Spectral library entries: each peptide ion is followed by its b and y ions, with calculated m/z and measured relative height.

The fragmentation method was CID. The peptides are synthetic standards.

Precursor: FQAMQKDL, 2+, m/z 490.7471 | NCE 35
849.3923/114 (b7)
833.4186/23 (y7)
734.3654/57 (b6)
705.3600/1000 (y6)
634.3229/188 (y5)
606.2704/58 (b5)
503.2824/63 (y4)
478.2119/46 (b4)
425.1998/464 (b7(2+))
417.2129/42 (y7(2+))
375.2238/96 (y3)
367.6863/6 (b6(2+))
353.1836/1 (y6(2+))
347.1714/154 (b3)
276.1343/507 (b2)
252.1448/1 (y4(2+))
247.1288/55 (y2)

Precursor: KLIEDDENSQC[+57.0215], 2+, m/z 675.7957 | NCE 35
1222.4893/2 (y10)
1172.5430/1000 (b10)
1109.4052/62 (y9)
1044.4844/317 (b9)
996.3211/259 (y8)
957.4524/347 (b8)
867.2785/116 (y7)
843.4094/223 (b7)
752.2516/75 (y6)
714.3668/118 (b6)
637.2246/37 (y5)
599.3399/138 (b5)
586.7751/69 (b10(2+))
522.7458/117 (b9(2+))
508.1820/81 (y4)
484.3130/131 (b4)
422.2083/2 (b7(2+))
394.1391/103 (y3)
357.6871/2 (b6(2+))
355.2704/173 (b3)
307.1071/86 (y2)
300.1736/1 (b5(2+))
242.1863/17 (b2)

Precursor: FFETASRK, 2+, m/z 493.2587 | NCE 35
839.4046/108 (b7)
838.4418/52 (y7)
691.3734/1000 (y6)
683.3035/2 (b6)
596.2715/16 (b5)
562.3307/552 (y5)
525.2344/41 (b4)
461.2831/185 (y4)
424.1867/121 (b3)
420.2060/325 (b7(2+))
419.7245/325 (y7(2+))
390.2459/139 (y3)
346.1903/148 (y6(2+))
303.2139/21 (y2)
295.1441/350 (b2)
281.6690/4 (y5(2+))
231.1452/6 (y4(2+))
147.1128/12 (y1)

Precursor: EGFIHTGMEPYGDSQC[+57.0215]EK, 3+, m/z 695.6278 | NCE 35
1319.5725/1 (b12)
1262.5510/3 (b11)
1212.4838/3 (y10)
1099.4877/2 (b10)
1083.4412/112 (y9)
1002.4349/180 (b9)
986.3884/99 (y8)
978.4167/3 (y17(2+))
969.8853/33 (b17(2+))
949.9060/11 (y16(2+))
905.3640/32 (b16(2+))
876.3718/27 (y15(2+))
873.3923/28 (b8)
825.3486/56 (b15(2+))
823.3251/279 (y7)
819.8298/37 (y14(2+))
766.3036/84 (y6)
761.3194/21 (b14(2+))
751.3004/23 (y13(2+))
742.3519/7 (b7)
717.8033/17 (b13(2+))
685.3304/27 (b6)
672.2657/27 (y11(2+))
660.2899/85 (b12(2+))
651.2767/144 (y5)
631.7792/130 (b11(2+))
606.7455/38 (y10(2+))
584.2827/13 (b5)
564.2446/32 (y4)
550.2475/42 (b10(2+))
542.2242/1000 (y9(2+))
501.7211/41 (b9(2+))
493.6978/23 (y8(2+))
447.2238/9 (b4)
437.1998/8 (b8(2+))
436.1860/35 (y3)
412.1662/26 (y7(2+))
383.6554/17 (y6(2+))
343.1689/3 (b6(2+))
334.1397/6 (b3)
326.1420/6 (y5(2+))
292.6450/1 (b5(2+))
276.1554/11 (y2)

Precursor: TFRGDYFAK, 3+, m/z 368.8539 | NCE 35
887.4046/6 (b7)
740.3362/21 (b6)
700.3301/6 (y6)
643.3086/5 (y5)
577.2729/28 (b5)
528.2817/84 (y4)
502.2534/1000 (y8(2+))
479.7245/7 (b8(2+))
462.2459/7 (b4)
444.2060/19 (b7(2+))
428.7192/543 (y7(2+))
405.2245/5 (b3)
365.2183/6 (y3)
350.6687/4 (y6(2+))
322.1579/10 (y5(2+))
289.1401/77 (b5(2+))
264.6445/41 (y4(2+))
249.1234/34 (b2)
218.1499/49 (y2)
203.1159/18 (b3(2+))
183.1128/18 (y3(2+))
147.1128/45 (y1)

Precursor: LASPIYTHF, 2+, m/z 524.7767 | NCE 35
935.4622/39 (y8)
883.4672/138 (b8)
864.4250/662 (y7)
777.3930/686 (y6)
746.4083/8 (b7)
680.3402/77 (y5)
645.3607/28 (b6)
567.2562/159 (y4)
482.2973/45 (b5)
468.2347/14 (y8(2+))
442.2372/164 (b8(2+))
432.7162/1000 (y7(2+))
404.1928/50 (y3)
389.2001/292 (y6(2+))
369.2133/12 (b4)
340.6738/37 (y5(2+))
303.1452/16 (y2)
284.1317/3 (y4(2+))
272.1605/298 (b3)
185.1284/223 (b2)
166.0863/54 (y1)

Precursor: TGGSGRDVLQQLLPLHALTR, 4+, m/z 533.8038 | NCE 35
1099.5491/6 (b11)
1033.6517/7 (y9)
1016.0765/2 (y19(2+))
979.5446/4 (b19(2+))
971.4905/37 (b10)
920.5676/45 (y8)
915.5391/1 (y16(2+))
872.4786/5 (b17(2+))
843.4319/195 (b9)
836.9601/21 (b16(2+))
807.4835/194 (y7)
768.4307/21 (b15(2+))
751.4643/48 (y13(2+))
730.3478/142 (b8)
710.4308/19 (y6)
701.9301/59 (y12(2+))
677.7201/530 (y19(3+))
663.3622/76 (b13(2+))
658.7130/1000 (y18(3+))
653.3654/215 (b19(3+))
645.3881/366 (y11(2+))
639.7058/224 (y17(3+))
631.2794/25 (b7)
619.6829/24 (b18(3+))
610.6951/246 (y16(3+))
606.8202/238 (b12(2+))
597.3467/71 (y5)
591.6880/51 (y15(3+))
581.9882/629 (b17(3+))
581.3588/629 (y10(2+))
558.3091/69 (b16(3+))
550.2782/262 (b11(2+))
539.6543/5 (y14(3+))
517.3295/807 (y9(2+))
516.2525/500 (b6)
501.3120/89 (y13(3+))
486.2489/301 (b10(2+))
468.2892/208 (y12(3+))
460.7874/561 (y8(2+))
430.5945/256 (y11(3+))
422.2196/176 (b9(2+))
404.2454/479 (y7(2+))
389.2507/19 (y3)
387.9083/81 (y10(3+))
365.6776/80 (b8(2+))
360.1514/32 (b5)
345.2221/22 (y9(3+))
316.1433/34 (b7(2+))
307.5274/2 (y8(3+))
303.1299/32 (b4)
299.1770/75 (y5(2+))
276.1666/45 (y2)
216.0979/28 (b3)
195.1290/3 (y3(2+))
175.1190/41 (y1)
159.0764/33 (b2)

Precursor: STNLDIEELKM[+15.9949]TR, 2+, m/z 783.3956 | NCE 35
1391.6722/96 (b12)
1377.7042/75 (y11)
1290.6246/62 (b11)
1263.6613/132 (y10)
1150.5773/656 (y9)
1143.5892/43 (b10)
1035.5503/811 (y8)
1015.4942/167 (b9)
922.4662/1000 (y7)
902.4102/89 (b8)
793.4236/408 (y6)
773.3676/243 (b7)
739.8796/103 (y12(2+))
696.3398/31 (b12(2+))
689.3558/518 (y11(2+))
664.3810/460 (y5)
645.8159/37 (b11(2+))
644.3250/156 (b6)
632.3343/199 (y10(2+))
575.7922/85 (y9(2+))
572.2982/18 (b10(2+))
551.2970/477 (y4)
531.2409/333 (b5)
518.2788/113 (y8(2+))
461.7368/20 (y7(2+))
423.2020/379 (y3)
416.2140/127 (b4)
397.2155/5 (y6(2+))
303.1299/103 (b3)
276.1666/83 (y2)

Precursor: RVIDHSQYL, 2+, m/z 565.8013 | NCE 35
999.5007/4 (b8)
974.4942/4 (y8)
875.4258/8 (y7)
836.4373/176 (b7)
762.3417/36 (y6)
708.3787/138 (b6)
647.3148/60 (y5)
621.3467/207 (b5)
510.2558/39 (y4)
500.2540/1000 (b8(2+))
484.2878/195 (b4)
438.2165/1 (y7(2+))
423.2238/15 (y3)
418.7223/733 (b7(2+))
369.2609/52 (b3)
354.6930/63 (b6(2+))
324.1610/1 (y5(2+))
311.1770/65 (b5(2+))
295.1652/118 (y2)
256.1768/8 (b2)

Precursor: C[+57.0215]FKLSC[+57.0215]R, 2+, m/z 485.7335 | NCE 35
810.4291/37 (y6)
796.3480/38 (b6)
663.3607/774 (y5)
636.3174/36 (b5)
549.2853/192 (b4)
535.2657/1000 (y4)
436.2013/98 (b3)
422.1816/726 (y3)
405.7182/123 (y6(2+))
398.6777/10 (b6(2+))
335.1496/73 (y2)
332.1840/162 (y5(2+))
308.1064/220 (b2)
275.1463/8 (b4(2+))
268.1365/3 (y4(2+))
175.1190/62 (y1)